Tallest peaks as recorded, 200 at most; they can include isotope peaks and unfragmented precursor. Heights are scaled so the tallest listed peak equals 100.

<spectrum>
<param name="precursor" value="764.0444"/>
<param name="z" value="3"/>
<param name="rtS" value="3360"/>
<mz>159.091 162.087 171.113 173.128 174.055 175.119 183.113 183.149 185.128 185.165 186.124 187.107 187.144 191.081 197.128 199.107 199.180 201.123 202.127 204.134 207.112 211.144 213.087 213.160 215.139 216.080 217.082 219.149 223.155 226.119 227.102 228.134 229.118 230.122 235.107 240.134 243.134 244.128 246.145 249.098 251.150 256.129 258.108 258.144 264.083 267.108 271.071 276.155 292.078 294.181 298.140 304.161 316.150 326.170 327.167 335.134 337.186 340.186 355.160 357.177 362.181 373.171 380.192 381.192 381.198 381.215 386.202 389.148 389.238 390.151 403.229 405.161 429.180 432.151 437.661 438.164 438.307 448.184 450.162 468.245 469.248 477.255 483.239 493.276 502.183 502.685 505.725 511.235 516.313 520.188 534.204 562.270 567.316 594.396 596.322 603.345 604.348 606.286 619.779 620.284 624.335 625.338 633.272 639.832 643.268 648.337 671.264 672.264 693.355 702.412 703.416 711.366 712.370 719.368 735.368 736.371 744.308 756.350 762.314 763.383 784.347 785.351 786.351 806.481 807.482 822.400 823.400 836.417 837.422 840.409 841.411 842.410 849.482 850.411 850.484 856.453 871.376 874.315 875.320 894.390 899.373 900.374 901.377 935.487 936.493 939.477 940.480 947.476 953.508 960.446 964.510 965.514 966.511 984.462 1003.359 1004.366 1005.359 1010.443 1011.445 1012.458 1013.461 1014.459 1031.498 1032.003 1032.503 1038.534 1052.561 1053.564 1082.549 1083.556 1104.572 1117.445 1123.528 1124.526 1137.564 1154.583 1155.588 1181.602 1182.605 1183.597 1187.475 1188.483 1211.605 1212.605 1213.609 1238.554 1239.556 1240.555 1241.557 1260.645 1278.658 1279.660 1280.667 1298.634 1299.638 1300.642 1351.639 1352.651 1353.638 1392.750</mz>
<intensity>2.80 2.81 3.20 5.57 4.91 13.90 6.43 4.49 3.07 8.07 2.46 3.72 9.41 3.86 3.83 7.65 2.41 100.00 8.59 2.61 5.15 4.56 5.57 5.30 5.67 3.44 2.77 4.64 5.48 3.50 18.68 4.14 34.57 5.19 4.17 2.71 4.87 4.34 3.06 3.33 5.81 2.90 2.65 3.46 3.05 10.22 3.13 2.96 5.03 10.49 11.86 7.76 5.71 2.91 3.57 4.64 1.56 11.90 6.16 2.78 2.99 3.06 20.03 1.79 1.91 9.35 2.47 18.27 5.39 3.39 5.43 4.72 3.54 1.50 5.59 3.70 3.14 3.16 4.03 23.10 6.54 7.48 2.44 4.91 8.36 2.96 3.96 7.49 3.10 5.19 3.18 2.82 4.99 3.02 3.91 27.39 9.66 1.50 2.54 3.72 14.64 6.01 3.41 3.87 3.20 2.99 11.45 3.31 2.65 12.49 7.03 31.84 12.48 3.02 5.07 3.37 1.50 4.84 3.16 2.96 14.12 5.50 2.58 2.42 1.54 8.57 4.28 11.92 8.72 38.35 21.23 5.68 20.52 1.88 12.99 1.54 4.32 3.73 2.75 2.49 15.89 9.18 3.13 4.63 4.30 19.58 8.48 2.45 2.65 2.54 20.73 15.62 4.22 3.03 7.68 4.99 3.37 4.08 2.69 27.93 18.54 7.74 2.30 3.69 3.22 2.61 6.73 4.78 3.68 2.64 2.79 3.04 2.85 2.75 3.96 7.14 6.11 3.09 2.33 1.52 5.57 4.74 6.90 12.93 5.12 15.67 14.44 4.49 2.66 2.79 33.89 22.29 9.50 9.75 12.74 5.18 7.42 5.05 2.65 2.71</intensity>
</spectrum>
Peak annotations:
ion	m/z
y2 +FK	294.181
y3 +S	381.215
y4 +S	468.245
y5 +V	567.316
y6 +G	624.335
y7 +S	711.366
y8 +E	840.409
y9 +V	939.477
y10 +L	1052.561
y11 +E	1181.602
y12 +P	1278.658
y12 2+	639.832
y18 2+	1031.498
b2 +DL	229.118
b3 +C(cam)	389.148
b4 +M	520.188
b5 +I	633.272
b6 +E	762.314
b7 +H	899.373
b8 +I	1012.458
b10 +PE	1238.554
b10 2+	619.779
b11 +L	1351.639
y6-NH3 2+	304.161
y7-H2O	693.355
y8-H2O	822.400
y12-H2O	1260.645
b4-H2O	502.183
b6-H2O	744.308
a2	201.123
a7	871.376
a8	984.462
IP-CO internal	183.149
LV-CO internal	185.165
VS internal	187.107
PE-CO internal	199.107
SF-CO internal	207.112
IP internal	211.144
LV internal	213.160
IE-CO internal	215.139
ES internal	217.082
HI-CO internal	223.155
SGV-H2O internal	226.119
PE internal	227.102
SF internal	235.107
IE internal	243.134
SGV internal	244.128
EH-H2O internal	249.098
HI internal	251.150
C(cam)M-CO internal	264.083
EH internal	267.108
C(cam)M internal	292.078
VES-H2O internal	298.140
VES internal	316.150
IPE internal	340.186
IEH-H2O internal	362.181
VESG internal	373.171
IEH internal	380.192
LC(cam)M internal	405.161
IEHI internal	493.276
MIEH internal	511.235
C(cam)MIE internal	534.204
a2 M+1	202.127
b2 M+1	230.122
IEH internal M+1	381.192
IEH internal M+1	381.198
b3 M+1	390.151
y4 M+1	469.248
b10 2+ M+1	620.284
y6 M+1	625.338
y7 M+1	712.370
y8-H2O M+1	823.400
y8 M+1	841.411
y8 M+2	842.410
b7 M+1	900.374
b7 M+2	901.377
y9 M+1	940.480
b8 M+1	1013.461
b8 M+2	1014.459
y18 2+ M+1	1032.003
y18 2+ M+2	1032.503
y10 M+1	1053.564
y11 M+1	1182.605
b10 M+1	1239.556
b10 M+2	1240.555
b10 M+3	1241.557
y12 M+1	1279.660
y12 M+2	1280.667
b11 M+1	1352.651
Assignment: DLC(cam)MIEHIPELVESGVSSFK (firm)
Mods: carbamidomethylation on C3
Monoisotopic mass: 2289.1021 Da
Backbone bonds with an ion: 17 of 19
Observed mass: 2289.111 Da
Order taken from the database: D1-L2, F19-K20

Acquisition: Protease used: trypsin. Precursors were fragmented using HCD; instrument: Q Exactive.